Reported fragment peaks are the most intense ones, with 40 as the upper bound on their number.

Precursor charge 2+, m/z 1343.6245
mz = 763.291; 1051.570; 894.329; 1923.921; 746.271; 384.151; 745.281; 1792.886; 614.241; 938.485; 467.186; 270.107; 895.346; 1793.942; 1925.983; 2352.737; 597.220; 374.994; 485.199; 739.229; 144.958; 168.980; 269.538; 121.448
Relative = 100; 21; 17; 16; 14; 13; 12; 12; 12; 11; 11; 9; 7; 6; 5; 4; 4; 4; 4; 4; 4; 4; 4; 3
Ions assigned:
* 270.107 = internal PGD
* 384.151 = internal PGDN
* 745.281 = y7-H2O+
* 746.271 = y7-NH3+
* 763.291 = y7+
* 894.329 = y8+
* 938.485 = b9+
* 1051.570 = b10+
* 1792.886 = b17+
* 1923.921 = b18+
Interpretation: TTDVTGIIHLPEGVEMVMPGDNTEM [60%]
Precursor neutral mass: 2685.234 Da

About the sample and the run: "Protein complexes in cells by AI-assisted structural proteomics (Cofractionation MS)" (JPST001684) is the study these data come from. Taxon: Bacillus subtilis subsp. subtilis str. 168. Recorded for this sample: strain: 168. The digestion used trypsin. The experiment used Q Exactive as its mass spectrometer.